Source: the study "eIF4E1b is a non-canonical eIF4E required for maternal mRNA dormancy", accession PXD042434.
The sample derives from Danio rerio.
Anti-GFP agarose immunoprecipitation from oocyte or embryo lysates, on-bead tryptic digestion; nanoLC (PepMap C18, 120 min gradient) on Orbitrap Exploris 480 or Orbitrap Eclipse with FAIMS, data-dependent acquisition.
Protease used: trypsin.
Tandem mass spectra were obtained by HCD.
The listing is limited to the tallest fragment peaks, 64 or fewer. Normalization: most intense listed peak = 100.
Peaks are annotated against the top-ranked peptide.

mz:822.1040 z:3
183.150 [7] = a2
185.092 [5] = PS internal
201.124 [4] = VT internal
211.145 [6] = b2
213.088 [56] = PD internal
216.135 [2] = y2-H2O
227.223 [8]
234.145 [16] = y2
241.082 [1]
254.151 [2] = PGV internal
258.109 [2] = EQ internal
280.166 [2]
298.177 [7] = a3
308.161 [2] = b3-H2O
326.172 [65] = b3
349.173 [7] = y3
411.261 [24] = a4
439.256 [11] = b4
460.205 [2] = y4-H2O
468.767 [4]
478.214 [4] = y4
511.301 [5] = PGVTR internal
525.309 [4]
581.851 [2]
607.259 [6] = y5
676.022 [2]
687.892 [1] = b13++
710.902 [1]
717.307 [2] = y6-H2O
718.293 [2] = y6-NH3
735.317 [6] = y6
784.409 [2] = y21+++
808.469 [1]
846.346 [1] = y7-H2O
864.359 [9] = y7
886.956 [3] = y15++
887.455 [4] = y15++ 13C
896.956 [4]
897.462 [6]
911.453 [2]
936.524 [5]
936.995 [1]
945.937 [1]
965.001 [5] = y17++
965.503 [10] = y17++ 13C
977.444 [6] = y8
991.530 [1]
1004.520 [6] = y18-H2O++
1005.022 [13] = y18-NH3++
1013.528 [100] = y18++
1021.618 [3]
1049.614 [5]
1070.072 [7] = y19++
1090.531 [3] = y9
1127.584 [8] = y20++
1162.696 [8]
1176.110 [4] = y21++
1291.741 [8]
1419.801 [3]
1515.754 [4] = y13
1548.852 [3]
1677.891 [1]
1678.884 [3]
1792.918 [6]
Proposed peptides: {"LPDIPGVTRPSLQIIEQEEDSK": 0.99}
Mods: none | Formula: C107H178N28O38 | Theoretical neutral mass: 2463.2857 Da | Mass error: +1.8 ppm | Intensity explained: 83% | Protein match: Eukaryotic translation initiation factor 4E-binding protein 3 (eif4ebp3, Q5U3D2) | Position in protein: 70-91